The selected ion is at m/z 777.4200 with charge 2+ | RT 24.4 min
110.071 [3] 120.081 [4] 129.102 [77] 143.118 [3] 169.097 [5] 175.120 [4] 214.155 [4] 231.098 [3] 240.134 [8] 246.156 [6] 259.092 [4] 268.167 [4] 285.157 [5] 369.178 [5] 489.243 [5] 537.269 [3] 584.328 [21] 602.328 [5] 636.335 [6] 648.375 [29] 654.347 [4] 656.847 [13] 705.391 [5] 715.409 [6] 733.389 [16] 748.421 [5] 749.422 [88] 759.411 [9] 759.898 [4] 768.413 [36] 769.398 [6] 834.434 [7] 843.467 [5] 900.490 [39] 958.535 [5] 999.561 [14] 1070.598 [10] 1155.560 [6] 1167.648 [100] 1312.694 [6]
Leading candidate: EEKPAVGQLLNEAR
Reliability: almost certain
Mods: none
Formula: C66H112N20O23
Calculated monoisotopic mass: 1552.8209 Da
Mass error: +2.9 ppm
Cleavages seen: 11 of 13
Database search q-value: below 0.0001
Source protein: Phenylalanine--tRNA ligase alpha subunit (pheS, B2UP39)
Organism: Akkermansia muciniphila
Measured neutral mass: 1552.825 Da
Order not shown by the fragments: N11-E12
Fragment ions: internal PA at 169.097; y1 at 175.120; a2 at 231.098; y2 at 246.156; b2 at 259.092; internal PAV at 268.167; internal VGQ at 285.157; b3-H2O at 369.178; y4 at 489.243; b5-H2O at 537.269; y11^2 at 584.328; y5 at 602.328; b6-H2O at 636.335; y12^2 at 648.375; b6 at 654.347; y6 at 715.409; parent-H2O^2 at 768.413; y7 at 843.467; y8 at 900.490; y9 at 999.561; y10 at 1070.598; y11 at 1167.648

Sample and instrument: The sample derives from Akkermansia muciniphila ATCC BAA-835. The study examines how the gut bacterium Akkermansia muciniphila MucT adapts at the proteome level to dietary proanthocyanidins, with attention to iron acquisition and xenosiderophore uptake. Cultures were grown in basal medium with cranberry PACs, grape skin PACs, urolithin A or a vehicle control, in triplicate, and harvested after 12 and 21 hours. Experimental condition: strain: MucT (ATCC BAA-835); material: cells; medium: basal medium; treatment: vehicle control; time: 21 h. The proteins were cleaved with trypsin. Instrument: Orbitrap Exploris 480 (fragmentation by HCD).